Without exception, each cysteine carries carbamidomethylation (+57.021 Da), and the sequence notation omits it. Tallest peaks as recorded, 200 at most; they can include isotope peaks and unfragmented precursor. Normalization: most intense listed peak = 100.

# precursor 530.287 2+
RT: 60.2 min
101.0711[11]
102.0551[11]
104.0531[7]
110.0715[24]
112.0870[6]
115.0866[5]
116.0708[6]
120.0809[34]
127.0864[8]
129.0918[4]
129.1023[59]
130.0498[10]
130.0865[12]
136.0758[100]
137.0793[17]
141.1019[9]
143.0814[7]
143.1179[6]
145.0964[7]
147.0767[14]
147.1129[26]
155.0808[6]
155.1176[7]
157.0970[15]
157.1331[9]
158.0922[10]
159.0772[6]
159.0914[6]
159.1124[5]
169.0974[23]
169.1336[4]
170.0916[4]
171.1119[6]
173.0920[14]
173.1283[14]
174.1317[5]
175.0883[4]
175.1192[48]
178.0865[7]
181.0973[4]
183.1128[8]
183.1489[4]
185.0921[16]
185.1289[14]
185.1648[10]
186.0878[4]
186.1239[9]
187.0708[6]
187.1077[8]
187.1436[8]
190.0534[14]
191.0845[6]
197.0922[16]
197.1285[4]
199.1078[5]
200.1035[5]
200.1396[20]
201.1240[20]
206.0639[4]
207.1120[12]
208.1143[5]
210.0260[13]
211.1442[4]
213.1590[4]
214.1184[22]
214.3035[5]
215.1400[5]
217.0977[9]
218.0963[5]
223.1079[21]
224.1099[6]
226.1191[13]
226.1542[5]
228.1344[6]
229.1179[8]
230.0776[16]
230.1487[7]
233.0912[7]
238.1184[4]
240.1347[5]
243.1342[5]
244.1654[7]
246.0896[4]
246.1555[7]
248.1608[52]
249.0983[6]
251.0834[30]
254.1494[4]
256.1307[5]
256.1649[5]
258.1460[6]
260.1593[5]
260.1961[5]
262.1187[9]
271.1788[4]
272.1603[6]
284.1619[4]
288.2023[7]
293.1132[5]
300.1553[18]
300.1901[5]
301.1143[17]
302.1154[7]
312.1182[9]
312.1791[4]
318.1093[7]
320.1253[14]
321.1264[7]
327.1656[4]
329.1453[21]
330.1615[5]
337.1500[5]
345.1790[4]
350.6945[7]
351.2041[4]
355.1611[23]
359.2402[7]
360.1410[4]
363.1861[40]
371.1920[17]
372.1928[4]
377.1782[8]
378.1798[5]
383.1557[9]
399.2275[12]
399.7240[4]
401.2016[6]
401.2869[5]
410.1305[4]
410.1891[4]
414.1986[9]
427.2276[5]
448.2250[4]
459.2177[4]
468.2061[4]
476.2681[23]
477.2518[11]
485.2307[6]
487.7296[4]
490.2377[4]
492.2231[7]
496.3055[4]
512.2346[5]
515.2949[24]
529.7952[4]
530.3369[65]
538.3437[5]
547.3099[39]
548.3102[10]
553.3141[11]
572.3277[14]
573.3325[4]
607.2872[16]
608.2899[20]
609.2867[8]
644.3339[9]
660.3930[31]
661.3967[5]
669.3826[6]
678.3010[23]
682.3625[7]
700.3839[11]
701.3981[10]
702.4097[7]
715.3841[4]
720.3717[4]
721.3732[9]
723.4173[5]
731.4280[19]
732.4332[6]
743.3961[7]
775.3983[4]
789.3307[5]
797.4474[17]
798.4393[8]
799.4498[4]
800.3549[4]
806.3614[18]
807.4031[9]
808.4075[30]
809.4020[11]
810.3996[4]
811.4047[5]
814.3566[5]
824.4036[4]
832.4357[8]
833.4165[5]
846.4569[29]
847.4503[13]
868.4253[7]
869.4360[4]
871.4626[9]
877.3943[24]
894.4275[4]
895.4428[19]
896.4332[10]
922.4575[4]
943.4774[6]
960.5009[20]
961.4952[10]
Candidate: VNDALAIDTK, almost certain
Elemental formula: C45H78N12O17
Calculated monoisotopic mass: 1058.5608 Da
Explained intensity: 26%
Cleavages seen: 9 of 9
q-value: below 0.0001
From protein: non-specific serine/threonine protein kinase (DPMN_000993, A0A9D4MKL8)
Protein positions: 2344-2353
Neutral mass: 1058.559 Da
Order not shown by the fragments: none
Peaks accounted for:
* 129.10 = y1-H2O
* 130.09 = y1-NH3
* 147.11 = y1
* 186.12 = a2
* 197.09 = b2-NH3
* 214.12 = b2
* 230.15 = y2-H2O
* 248.16 = y2
* 256.16 = internal ALA
* 300.16 = internal DAL
* 301.11 = internal NDA
* 302.12 = internal NDA isotope
* 312.12 = b3-NH3
* 329.15 = b3
* 345.18 = y3-H2O
* 363.19 = y3
* 371.19 = internal DALA
* 372.19 = internal DALA isotope
* 383.16 = b4-NH3
* 401.20 = internal AIDT
* 414.20 = internal NDAL
* 476.27 = y4
* 547.31 = y5
* 548.31 = y5 isotope
* 660.39 = y6
* 661.40 = y6 isotope
* 731.43 = y7
* 732.43 = y7 isotope
* 846.46 = y8
* 896.43 = b9-NH3
* 943.48 = y9-NH3
* 960.50 = y9

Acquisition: Taxonomy: Dreissena rostriformis bugensis. Recorded for this sample: material: digestive gland. The peptides result from digestion with trypsin. Mass spectrometer used: Q Exactive HF-X.